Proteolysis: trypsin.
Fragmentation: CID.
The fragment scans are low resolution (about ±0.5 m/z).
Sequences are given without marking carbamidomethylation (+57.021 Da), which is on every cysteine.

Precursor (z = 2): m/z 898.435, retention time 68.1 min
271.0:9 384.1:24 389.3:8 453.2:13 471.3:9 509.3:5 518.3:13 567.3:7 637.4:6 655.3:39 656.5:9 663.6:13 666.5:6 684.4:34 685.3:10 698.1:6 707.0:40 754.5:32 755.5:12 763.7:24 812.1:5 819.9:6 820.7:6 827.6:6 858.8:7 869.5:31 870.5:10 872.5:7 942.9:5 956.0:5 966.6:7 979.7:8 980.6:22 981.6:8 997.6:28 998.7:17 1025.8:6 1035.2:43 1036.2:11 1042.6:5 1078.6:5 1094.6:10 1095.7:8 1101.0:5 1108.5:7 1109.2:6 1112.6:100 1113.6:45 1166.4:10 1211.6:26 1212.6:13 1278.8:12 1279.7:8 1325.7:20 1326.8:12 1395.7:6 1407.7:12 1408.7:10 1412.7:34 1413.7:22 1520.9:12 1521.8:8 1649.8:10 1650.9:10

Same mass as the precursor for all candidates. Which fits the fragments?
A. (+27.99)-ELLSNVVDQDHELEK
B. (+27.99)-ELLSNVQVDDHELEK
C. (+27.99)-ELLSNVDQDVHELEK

Answer: C ((+27.99)-ELLSNVDQDVHELEK). In terms of matched b and y ions, the counts are 19 for A, 20 for B and 23 for C.

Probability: 0.90
Peak annotations: {"b3": 384.1, "y3": 389.3, "b4-H2O": 453.2, "b4": 471.3, "y4": 518.3, "b5-H2O": 567.3, "y5-H2O": 637.4, "y5": 655.3, "y11++": 663.6, "b6-H2O": 666.5, "b6": 684.4, "b6 isotope": 685.3, "y12++": 707.0, "y6": 754.5, "y6 isotope": 755.5, "y13++": 763.7, "y14++": 819.9, "y7": 869.5, "y7 isotope": 870.5, "y8-NH3": 980.6, "y8-NH3 isotope": 981.6, "y8": 997.6, "y8 isotope": 998.7, "b9": 1042.6, "y9-H2O": 1094.6, "y9-H2O isotope": 1095.7, "y9": 1112.6, "y9 isotope": 1113.6, "y10": 1211.6, "y10 isotope": 1212.6, "b11": 1278.8, "b11 isotope": 1279.7, "y11": 1325.7, "y11 isotope": 1326.8, "y12-NH3": 1395.7, "b12": 1407.7, "b12 isotope": 1408.7, "y12": 1412.7, "y12 isotope": 1413.7, "b13": 1520.9, "b13 isotope": 1521.8, "b14": 1649.8, "b14 isotope": 1650.9}